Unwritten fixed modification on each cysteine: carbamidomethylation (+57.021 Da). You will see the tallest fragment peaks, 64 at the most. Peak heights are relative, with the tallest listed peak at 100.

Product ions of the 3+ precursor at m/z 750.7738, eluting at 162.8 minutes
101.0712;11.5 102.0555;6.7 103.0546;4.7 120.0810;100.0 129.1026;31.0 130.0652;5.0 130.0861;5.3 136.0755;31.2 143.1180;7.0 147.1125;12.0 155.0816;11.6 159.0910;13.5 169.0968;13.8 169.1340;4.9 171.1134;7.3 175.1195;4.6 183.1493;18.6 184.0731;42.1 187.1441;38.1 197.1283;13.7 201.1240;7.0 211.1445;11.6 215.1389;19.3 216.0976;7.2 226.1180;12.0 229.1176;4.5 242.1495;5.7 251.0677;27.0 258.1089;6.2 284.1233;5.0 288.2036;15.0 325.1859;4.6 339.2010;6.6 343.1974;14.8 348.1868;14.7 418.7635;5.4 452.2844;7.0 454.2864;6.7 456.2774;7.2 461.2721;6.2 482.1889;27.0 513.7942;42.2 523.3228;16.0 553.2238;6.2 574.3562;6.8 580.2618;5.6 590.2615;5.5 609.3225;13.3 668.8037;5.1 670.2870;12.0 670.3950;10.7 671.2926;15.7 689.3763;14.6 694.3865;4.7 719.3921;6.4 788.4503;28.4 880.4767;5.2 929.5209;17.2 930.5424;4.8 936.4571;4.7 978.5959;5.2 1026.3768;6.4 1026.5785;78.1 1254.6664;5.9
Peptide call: TLAGIPILGAAFVPPLSVDTVAK
ID confidence: high, 90%
Modifications: none; Molecular formula: C106H176N24O29; Monoisotopic mass: 2249.3035 Da; Explained intensity: 54%; Bonds covered: 8 of 22; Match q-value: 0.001; Observed mass: 2249.300 Da
Explained peaks: Imm-F 120.08 | y1-18 129.10 | y1-17 130.09 | GI-28 internal 143.12 | y1 147.11 | GI internal 171.11 | IP-28 internal 183.15 | a2 187.14 | b2-18 197.13 | y2-17 201.12 | IP internal 211.14 | b2 215.14 | LAG internal 242.15 | b4-18 325.19 | AGIP internal 339.20 | b4 343.20 | PILGA internal 452.28 | b5 456.28 | y10^2 513.79 | PILGAA internal 523.32 | PPLSVD internal 609.32 | y7 719.39 | y9 929.52 | b11 978.60 | y10 1026.58

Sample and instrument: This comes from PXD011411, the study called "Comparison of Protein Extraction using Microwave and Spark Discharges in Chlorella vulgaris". Species sampled: Chlorella vulgaris. Sample conditions: material: whole cells; treatment: spark discharge; extract: pellet; time: directly processed. Peptides were produced with trypsin as the protease. Tandem mass spectra were obtained on Q Exactive by means of HCD fragmentation.